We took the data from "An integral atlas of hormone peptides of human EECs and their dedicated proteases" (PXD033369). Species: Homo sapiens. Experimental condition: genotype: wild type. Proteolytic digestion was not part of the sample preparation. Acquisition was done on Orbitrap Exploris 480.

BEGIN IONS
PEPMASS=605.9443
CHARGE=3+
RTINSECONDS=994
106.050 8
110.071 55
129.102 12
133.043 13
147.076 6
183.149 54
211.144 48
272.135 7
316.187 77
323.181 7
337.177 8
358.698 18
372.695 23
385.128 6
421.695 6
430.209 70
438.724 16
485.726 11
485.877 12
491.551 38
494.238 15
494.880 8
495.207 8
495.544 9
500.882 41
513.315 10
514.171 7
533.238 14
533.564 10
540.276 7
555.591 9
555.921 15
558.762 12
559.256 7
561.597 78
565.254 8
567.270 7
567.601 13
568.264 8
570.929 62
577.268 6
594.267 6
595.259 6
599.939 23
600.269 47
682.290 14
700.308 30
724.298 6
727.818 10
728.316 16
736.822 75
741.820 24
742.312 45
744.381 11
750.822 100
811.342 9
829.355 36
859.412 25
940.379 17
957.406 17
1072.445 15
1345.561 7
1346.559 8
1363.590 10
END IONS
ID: DRKLC(+57.02)ADQEC(+57.02)SHPIS
Est. probability: 0.99
Theoretical neutral mass: 1814.8040 Da; Explained intensity: 63%; Bonds covered: 12 of 14; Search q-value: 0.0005; Protein match: Melanoma-derived growth regulatory protein (MIA, Q16674); Protein's organism: Homo sapiens; Neutral mass: 1814.811 Da
Assignments: y(1) (106.050) | y(3) (316.187) | y(5) (540.276) | y(6) (700.308) | y(7) (829.355) | y(8) (957.406) | y(9) (1072.445) | y(14)³⁺ (567.601) | b(2) (272.135) | b(4) (513.315) | b(5)²⁺ (337.177) | b(6) (744.381) | b(6)²⁺ (372.695) | b(7) (859.412) | b(7)²⁺ (430.209) | b(8)²⁺ (494.238) | b(9)²⁺ (558.762) | b(11) (1363.590) | b(11)²⁺ (682.290) | b(12)²⁺ (750.822) | y(7)-H2O (811.342) | y(8)-NH3 (940.379) | b(7)-NH3²⁺ (421.695) | b(8)-NH3²⁺ (485.726) | b(11)-H2O (1345.561) | b(11)-NH3 (1346.559) | b(12)-H2O²⁺ (741.820) | b(12)-NH3²⁺ (742.312) | precursor-H2O³⁺ (599.939) | precursor-NH3³⁺ (600.269) | int PI-CO (183.149) | int PI (211.144) | int C(+57.02)SH (385.128) | int EC(+57.02)SH (514.171) | immonium H (110.071) | immonium C(cam) (133.043)